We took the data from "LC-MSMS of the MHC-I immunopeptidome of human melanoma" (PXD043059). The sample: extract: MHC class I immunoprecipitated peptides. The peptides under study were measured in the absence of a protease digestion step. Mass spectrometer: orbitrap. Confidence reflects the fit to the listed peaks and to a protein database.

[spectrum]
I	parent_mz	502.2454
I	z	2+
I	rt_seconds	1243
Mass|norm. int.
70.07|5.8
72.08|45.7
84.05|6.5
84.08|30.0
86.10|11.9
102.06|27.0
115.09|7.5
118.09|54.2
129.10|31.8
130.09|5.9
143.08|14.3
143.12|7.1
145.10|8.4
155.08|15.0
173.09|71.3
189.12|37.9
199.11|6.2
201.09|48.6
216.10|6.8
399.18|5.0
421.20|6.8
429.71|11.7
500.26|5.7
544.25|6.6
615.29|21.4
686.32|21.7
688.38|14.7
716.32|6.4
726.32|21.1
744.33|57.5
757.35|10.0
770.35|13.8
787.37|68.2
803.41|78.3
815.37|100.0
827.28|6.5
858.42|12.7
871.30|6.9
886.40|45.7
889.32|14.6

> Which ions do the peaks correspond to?
immonium V	72.08
immonium E-H2O	84.05
immonium E	102.06
internal-AA-CO	115.09
y_1	118.09
internal-AA	143.08
a_2	173.09
y_2	189.12
b_2	201.09
internal-SQ	216.10
b_8-H2O²⁺	399.18
y_7	688.38
b_7-H2O	726.32
b_7	744.33
y_8	803.41
b_8	815.37
a_9	858.42
b_9	886.40

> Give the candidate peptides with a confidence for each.
1. AEDGRSQAAV	secure

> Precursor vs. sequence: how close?
By calculation the m/z is 502.2438, which means an error of +3.2 ppm.

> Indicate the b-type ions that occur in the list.
b2, b7, b8 and b9.